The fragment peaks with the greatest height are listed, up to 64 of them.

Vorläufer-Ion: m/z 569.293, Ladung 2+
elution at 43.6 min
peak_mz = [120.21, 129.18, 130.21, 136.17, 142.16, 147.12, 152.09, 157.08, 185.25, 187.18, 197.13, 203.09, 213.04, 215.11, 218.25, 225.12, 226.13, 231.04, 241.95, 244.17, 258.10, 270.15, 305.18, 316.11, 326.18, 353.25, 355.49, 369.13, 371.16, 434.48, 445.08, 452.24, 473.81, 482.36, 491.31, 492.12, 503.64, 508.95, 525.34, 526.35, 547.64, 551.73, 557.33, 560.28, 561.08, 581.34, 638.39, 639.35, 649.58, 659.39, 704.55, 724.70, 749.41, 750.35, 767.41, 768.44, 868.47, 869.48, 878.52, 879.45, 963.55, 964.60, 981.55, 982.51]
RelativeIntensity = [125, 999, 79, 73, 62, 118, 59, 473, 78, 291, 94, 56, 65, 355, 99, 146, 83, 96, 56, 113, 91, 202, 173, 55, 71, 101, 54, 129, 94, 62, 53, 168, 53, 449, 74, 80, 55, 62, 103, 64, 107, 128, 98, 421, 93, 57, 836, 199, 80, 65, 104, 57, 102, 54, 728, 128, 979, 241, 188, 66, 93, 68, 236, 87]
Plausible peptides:
1) GVLTEGEFSAK (99%)
Formula: C50H80N12O18 | Calculated mass: 1136.5714 Da | Bond coverage: 9 of 10 | Stretches of unproven order: G1-V2
Assigned peaks:
a(2): 129.18
y(8): 868.47
y(6): 638.39
y(7): 767.41
b(2): 157.08
b(5)-H2O or y(9)-H2O++: 482.36
precursor-H2O++: 560.28
y(8) isotope: 869.48
y(9): 981.55
b(3): 270.15
y(6) isotope: 639.35
y(3): 305.18
y(4): 452.24
y(7) isotope: 768.44
imm(F): 120.21
y(1): 147.12
b(4)-H2O: 353.25
y(2): 218.25
b(6): 557.33
b(4): 371.16
y(9)-H2O or a(10): 963.55
y(9) isotope: 982.51
y(9)++: 491.31
y(5): 581.34

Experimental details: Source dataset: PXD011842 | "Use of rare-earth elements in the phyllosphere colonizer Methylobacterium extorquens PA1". Organism(s): Methylorubrum extorquens PA1. Recorded for this sample: strain: PA1; material: bacterial cells; setting: in planta (Arabidopsis thaliana phyllosphere). Protein cleavage by trypsin. Mass spectrometer: Orbitrap Fusion. Fragmentation method: HCD. Fragment masses are of low resolution, good to about 0.5 m/z.